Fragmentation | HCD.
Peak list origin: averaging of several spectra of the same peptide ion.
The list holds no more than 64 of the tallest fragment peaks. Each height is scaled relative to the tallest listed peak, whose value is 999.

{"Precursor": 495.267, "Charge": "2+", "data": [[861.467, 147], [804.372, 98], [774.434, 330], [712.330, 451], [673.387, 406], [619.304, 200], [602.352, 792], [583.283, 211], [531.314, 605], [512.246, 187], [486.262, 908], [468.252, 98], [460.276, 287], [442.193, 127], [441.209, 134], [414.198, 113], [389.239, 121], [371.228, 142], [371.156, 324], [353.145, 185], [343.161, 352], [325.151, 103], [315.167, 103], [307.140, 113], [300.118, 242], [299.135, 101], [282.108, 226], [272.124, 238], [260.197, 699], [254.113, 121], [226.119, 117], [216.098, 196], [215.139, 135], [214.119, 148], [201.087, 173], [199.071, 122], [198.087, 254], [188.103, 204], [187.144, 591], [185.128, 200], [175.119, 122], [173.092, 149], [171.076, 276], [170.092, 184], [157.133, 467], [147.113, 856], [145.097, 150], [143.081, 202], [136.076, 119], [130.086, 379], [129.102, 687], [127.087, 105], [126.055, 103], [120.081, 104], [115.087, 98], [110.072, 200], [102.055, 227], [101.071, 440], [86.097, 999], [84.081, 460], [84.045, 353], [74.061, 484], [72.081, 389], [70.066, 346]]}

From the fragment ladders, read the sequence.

A neutral mass of 988.519 Da follows from the precursor at m/z 495.267 with charge 2+.

Here is the y series, read from the C-terminus and starting from water plus a proton (19.018):
y1 147.113: +128.095 = K
y2 260.197: +113.084 = L/I
y3 389.239: +129.042 = E
y4 460.276: +71.037 = A
y5 531.314: +71.038 = A
y6 602.352: +71.038 = A
y7 673.387: +71.035 = A
y8 774.434: +101.047 = T
y9 861.467: +87.033 = S
The whole peptide (MH+) lies 128.06 above the last y ion, matching Q

The sequence assigned to this spectrum is QSTAAAAEIK, and its computed mass is 988.519 Da. Note that the steps do not separate L from I.

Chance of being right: 99%
Assigned peaks:
* 74.06 = imm T
* 84.05 = imm E-18
* 84.08 = imm K-17
* 86.10 = imm L/I
* 101.07 = a1
* 102.06 = imm E
* 115.09 = int AA-28
* 129.10 = y1-18
* 130.09 = y1-17
* 143.08 = int AA
* 145.10 = int TA-28
* 147.11 = y1
* 173.09 = int TA
* 188.10 = a2
* 198.09 = b2-18
* 199.07 = b2-17
* 201.09 = int AE
* 214.12 = int AAA
* 216.10 = b2
* 254.11 = int AAE-18
* 260.20 = y2
* 272.12 = int AAE
* 299.14 = b3-18
* 300.12 = b3-17
* 315.17 = int TAAA
* 343.16 = int AAAE
* 371.16 = b4-17
* 371.23 = y3-18
* 389.24 = y3
* 441.21 = b5-18
* 442.19 = b5-17
* 460.28 = y4
* 486.26 = prec-18^2
* 512.25 = b6-18
* 531.31 = y5
* 583.28 = b7-18
* 602.35 = y6
* 673.39 = y7
* 712.33 = b8-18
* 774.43 = y8
* 861.47 = y9